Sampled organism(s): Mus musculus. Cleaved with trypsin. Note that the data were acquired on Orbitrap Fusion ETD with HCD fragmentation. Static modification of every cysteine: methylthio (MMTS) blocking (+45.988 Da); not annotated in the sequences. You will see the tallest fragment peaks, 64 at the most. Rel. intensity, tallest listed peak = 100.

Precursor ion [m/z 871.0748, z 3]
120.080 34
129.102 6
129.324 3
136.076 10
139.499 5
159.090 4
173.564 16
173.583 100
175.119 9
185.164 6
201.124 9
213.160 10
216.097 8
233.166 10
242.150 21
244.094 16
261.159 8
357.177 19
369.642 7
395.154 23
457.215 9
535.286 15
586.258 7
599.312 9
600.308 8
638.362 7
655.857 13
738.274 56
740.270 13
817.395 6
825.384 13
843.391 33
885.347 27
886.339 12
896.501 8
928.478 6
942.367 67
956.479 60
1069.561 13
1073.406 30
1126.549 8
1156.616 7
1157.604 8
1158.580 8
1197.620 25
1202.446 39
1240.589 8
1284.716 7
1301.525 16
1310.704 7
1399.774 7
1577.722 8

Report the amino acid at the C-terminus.
It is arginine (R).

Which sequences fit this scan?
APMLDESVIIQLVEMGFPMDACR 0.99

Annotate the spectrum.
942.37 = y8; 956.48 = b9; 738.27 = y6; 1202.45 = y10; 120.08 = imm(F); 843.39 = b8; 1073.41 = y9; 885.35 = y7; 1197.62 = b11; 395.15 = y3; 242.15 = int. IQ; 1301.53 = y11; 825.38 = b8-H2O; 1069.56 = b10; 213.16 = int. VI; 457.22 = int. PMLD; 175.12 = y1; 586.26 = int. PMLDE; 1310.70 = b12; 369.64 = y6^2; 928.48 = a9; 185.16 = int. VI-CO

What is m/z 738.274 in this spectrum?
m/z 738.274 = y6; the last 6 residues (PMDACR), charge 1+.

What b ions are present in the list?
b8, b9, b10, b11 and b12.

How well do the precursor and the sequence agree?
Error +0.1 ppm vs. calculated m/z 871.0748.